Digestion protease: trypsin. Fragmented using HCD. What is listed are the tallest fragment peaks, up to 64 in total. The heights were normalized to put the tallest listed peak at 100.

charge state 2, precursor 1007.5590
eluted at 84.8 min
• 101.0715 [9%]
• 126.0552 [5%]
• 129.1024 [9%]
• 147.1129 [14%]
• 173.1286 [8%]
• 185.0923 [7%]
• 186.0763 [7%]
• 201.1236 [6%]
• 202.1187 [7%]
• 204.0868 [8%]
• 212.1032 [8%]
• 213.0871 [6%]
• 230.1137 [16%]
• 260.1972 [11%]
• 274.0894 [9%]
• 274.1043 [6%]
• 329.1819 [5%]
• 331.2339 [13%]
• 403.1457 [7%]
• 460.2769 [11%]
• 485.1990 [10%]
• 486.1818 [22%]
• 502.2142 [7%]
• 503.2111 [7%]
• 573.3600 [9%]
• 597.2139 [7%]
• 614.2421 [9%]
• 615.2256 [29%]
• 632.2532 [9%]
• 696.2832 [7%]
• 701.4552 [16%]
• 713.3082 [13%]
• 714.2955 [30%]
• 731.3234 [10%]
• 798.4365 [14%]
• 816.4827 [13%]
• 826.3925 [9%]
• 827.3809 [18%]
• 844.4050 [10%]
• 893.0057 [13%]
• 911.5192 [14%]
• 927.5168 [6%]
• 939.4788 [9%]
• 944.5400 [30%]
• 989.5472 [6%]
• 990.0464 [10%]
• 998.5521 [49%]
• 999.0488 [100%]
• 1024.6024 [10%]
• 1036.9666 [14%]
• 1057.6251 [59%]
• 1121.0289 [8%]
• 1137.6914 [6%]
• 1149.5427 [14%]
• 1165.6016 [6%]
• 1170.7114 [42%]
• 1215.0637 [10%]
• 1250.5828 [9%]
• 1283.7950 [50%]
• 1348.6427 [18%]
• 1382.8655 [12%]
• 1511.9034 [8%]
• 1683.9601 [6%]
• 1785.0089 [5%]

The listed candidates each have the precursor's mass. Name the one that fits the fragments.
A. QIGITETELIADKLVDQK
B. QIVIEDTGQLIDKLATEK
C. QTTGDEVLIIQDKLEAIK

QTTGDEVLIIQDKLEAIK, listed as C. b and y ions matched to peaks: 1 for A, 1 for B and 21 for C.

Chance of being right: 99%
Peaks accounted for: y1 at 147.1129; y2 at 260.1972; y3 at 331.2339; y4 at 460.2769; y5 at 573.3600; y6 at 701.4552; y7 at 816.4827; y8 at 944.5400; y9 at 1057.6251; y10 at 1170.7114; y11 at 1283.7950; y12 at 1382.8655; y13 at 1511.9034; y15 at 1683.9601; y16 at 1785.0089; y16++ at 893.0057; b2 at 230.1137; b5 at 503.2111; b6 at 632.2532; b7 at 731.3234; b8 at 844.4050; y1-H2O at 129.1024; y8-NH3 at 927.5168; b2-H2O at 212.1032; b2-NH3 at 213.0871; b5-H2O at 485.1990; b5-NH3 at 486.1818; b6-H2O at 614.2421; b6-NH3 at 615.2256; b7-H2O at 713.3082; b7-NH3 at 714.2955; b8-H2O at 826.3925; b8-NH3 at 827.3809; b9-H2O at 939.4788; a1 at 101.0715; a2 at 202.1187; prec-H2O++ at 998.5521; prec-NH3++ at 999.0488; TGD internal at 274.1043; TGDE internal at 403.1457